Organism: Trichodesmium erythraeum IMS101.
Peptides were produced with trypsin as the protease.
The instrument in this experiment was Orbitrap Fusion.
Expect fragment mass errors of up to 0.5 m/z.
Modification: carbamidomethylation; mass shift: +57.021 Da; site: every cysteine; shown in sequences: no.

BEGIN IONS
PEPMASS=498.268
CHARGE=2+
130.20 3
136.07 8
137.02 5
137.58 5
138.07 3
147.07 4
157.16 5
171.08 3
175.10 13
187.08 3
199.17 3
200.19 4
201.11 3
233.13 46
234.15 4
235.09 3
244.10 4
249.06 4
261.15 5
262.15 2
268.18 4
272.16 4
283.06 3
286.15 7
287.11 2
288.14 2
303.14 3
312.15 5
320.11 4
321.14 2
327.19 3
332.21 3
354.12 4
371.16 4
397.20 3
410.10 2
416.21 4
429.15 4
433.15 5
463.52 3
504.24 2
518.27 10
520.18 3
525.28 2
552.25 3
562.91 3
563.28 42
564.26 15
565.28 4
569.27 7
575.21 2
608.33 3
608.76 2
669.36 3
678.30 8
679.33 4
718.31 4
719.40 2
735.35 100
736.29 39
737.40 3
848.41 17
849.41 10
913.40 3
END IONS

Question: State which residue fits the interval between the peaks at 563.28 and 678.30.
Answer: The interval measures 115.02 and matches aspartate (D), residue mass 115.03.

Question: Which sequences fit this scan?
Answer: FLGDFIQR
Estimated confidence: near certain, 99%

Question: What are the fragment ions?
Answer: y6 735.35, a2 233.13, y4 563.28, y6 M+1 736.29, y7 848.41, y4 M+1 564.26, y1 175.10, y7 M+1 849.41, y5 678.30, y2-NH3 286.15, b4 433.15, y1-H2O 157.16, b2 261.15, y3 416.21, y6-NH3 718.31, y5 M+1 679.33, a5 552.25, y2 303.14

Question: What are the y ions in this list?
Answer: y1, y2, y3, y4, y5, y6 and y7.

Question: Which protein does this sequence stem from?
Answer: Methyltransferase type 11 (Tery_1479, Q115Q6), residues 1068 to 1075.

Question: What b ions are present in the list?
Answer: b2 and b4.

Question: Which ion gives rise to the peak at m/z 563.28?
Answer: It is y4 at m/z 563.28: the last 4 residues (FIQR), charge 1+.